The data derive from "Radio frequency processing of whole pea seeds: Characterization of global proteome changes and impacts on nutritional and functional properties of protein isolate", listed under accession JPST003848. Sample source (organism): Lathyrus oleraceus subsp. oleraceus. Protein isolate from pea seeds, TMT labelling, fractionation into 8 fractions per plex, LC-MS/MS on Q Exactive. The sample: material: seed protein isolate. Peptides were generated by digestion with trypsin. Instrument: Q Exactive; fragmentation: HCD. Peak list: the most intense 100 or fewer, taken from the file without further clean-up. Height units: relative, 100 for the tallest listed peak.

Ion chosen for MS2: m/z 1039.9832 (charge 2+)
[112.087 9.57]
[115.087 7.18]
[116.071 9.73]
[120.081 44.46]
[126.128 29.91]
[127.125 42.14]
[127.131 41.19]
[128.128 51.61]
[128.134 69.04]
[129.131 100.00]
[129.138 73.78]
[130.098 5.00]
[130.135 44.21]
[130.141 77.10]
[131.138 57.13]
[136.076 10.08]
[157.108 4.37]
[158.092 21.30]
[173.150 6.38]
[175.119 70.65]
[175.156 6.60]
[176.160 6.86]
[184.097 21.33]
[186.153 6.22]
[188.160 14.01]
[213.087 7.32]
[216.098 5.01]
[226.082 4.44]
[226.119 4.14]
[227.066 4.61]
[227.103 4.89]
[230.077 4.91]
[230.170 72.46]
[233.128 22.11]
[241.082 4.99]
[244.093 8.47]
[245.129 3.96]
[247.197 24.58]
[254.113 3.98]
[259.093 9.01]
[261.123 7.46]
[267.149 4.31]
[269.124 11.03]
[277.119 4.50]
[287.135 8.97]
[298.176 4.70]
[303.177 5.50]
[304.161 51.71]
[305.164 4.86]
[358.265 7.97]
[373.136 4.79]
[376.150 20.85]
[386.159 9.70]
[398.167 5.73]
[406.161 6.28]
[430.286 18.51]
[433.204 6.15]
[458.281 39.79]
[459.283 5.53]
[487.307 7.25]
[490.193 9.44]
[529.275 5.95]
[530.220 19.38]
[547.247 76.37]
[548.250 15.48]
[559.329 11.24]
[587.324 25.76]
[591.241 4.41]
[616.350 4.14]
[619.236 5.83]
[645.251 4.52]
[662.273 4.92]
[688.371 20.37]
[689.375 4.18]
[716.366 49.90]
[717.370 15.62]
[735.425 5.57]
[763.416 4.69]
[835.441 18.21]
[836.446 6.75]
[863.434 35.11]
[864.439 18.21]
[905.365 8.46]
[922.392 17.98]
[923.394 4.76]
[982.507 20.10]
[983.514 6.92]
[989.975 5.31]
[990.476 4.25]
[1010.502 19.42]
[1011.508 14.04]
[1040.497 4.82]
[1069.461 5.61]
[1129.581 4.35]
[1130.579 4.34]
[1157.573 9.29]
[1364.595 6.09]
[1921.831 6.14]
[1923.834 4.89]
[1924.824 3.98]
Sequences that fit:
1. [+229.1629]-K[+100.0160]EEFFFPYDNEER (high, 90%)
Chemical formula: C93[13C]4H132N19[15N]O31; Precursor error: +2.2 ppm; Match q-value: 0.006; Protein: p54 protein (p54, O49927); Protein positions: 462-474; Measured neutral mass: 2077.952 Da; Residues whose order the peaks leave open: P7-Y8
Fragment ions:
ion	m/z
y1	175.119
y2	304.161
y3	433.204
y4	547.247
y5	662.273
y7	922.392
y8	1069.461
b1	458.281
b2	587.324
b3	716.366
b4	863.434
b5	1010.502
b6	1157.573
y1-H2O	157.108
y1-NH3	158.092
y2-NH3	287.135
y4-NH3	530.220
y5-NH3	645.251
y7-NH3	905.365
a1	430.286
a2	559.329
a3	688.371
a4	835.441
a5	982.507
a6	1129.581
int. NE-CO	216.098
int. NE-H2O	226.082
int. DN	230.077
int. PY-CO	233.128
int. EE-H2O	241.082
int. NE	244.093
int. FP	245.129
int. EE	259.093
int. PY	261.123
int. EF	277.119
int. NEE	373.136
int. PYD	376.150
int. EEF	406.161
int. PYDN	490.193
int. PYDNE	619.236
imm(R-NH3)	112.087
imm(F)	120.081
imm(Y)	136.076
cleaved tag	230.170
reporter ion	126.128
reporter ion	127.125
reporter ion	127.131
reporter ion	128.128
reporter ion	128.134
reporter ion	129.131
reporter ion	129.138
reporter ion	130.135
reporter ion	130.141
reporter ion	131.138
y2 iso1	305.164
b1 iso1	459.283
y4 iso1	548.250
a3 iso1	689.375
b3 iso1	717.370
a4 iso1	836.446
b4 iso1	864.439
y7 iso1	923.394
a5 iso1	983.514
b5 iso1	1011.508
a6 iso1	1130.579